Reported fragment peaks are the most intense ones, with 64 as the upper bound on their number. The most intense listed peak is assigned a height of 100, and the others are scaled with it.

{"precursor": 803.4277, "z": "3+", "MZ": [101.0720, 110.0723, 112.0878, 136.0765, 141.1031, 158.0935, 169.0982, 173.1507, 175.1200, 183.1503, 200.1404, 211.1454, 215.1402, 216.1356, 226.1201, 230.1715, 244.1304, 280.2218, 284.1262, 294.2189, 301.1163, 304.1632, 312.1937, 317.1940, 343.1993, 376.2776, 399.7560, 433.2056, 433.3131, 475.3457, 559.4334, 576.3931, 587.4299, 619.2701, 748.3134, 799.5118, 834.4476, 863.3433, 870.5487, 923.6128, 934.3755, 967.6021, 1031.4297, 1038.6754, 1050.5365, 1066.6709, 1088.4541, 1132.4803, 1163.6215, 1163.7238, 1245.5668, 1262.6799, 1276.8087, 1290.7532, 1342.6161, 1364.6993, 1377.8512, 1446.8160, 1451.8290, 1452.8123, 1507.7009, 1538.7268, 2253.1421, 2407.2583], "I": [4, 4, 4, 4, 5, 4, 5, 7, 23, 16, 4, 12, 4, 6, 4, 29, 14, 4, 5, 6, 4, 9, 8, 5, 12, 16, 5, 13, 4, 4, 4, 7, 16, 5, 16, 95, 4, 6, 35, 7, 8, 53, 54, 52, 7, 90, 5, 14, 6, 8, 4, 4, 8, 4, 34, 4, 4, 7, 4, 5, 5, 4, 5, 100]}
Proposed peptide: [+229.1629]-K[+229.1629]PDAPVPITPADEADEER 99%
Elemental formula: C99[13C]8H172N24[15N]2O36
Error: -1.0 ppm
Explained intensity: 71%
Backbone bonds with an ion: 15 of 17
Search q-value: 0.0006
Neutral mass: 2407.261 Da
What each peak is: 112.0878 -> immonium R-NH3, 141.1031 -> internal-AP-CO, 158.0935 -> y1-NH3, 169.0982 -> internal-AP, 175.1200 -> y1, 183.1503 -> internal-PI-CO, 211.1454 -> internal-PI, 215.1402 -> internal-IT, 230.1715 -> intact tag, 284.1262 -> internal-PDA, 294.2189 -> b1 2+, 304.1632 -> y2, 312.1937 -> internal-PIT, 433.2056 -> y3, 559.4334 -> a1, 587.4299 -> b1, 619.2701 -> y5, 748.3134 -> y6, 799.5118 -> b3, 863.3433 -> y7, 870.5487 -> b4, 934.3755 -> y8, 967.6021 -> b5, 1031.4297 -> y9, 1038.6754 -> a6, 1066.6709 -> b6, 1132.4803 -> y10, 1163.7238 -> b7, 1245.5668 -> y11, 1276.8087 -> b8, 1342.6161 -> y12, 1377.8512 -> b9, 1538.7268 -> y14

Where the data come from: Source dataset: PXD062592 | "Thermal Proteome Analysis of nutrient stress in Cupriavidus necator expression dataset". organism=Cupriavidus necator H16. Sample conditions: strain: H16; material: cells. The digestion used trypsin. Spectra from Q Exactive. Fragment m/z values are singly charged equivalents where a charge could be assigned, and as recorded otherwise.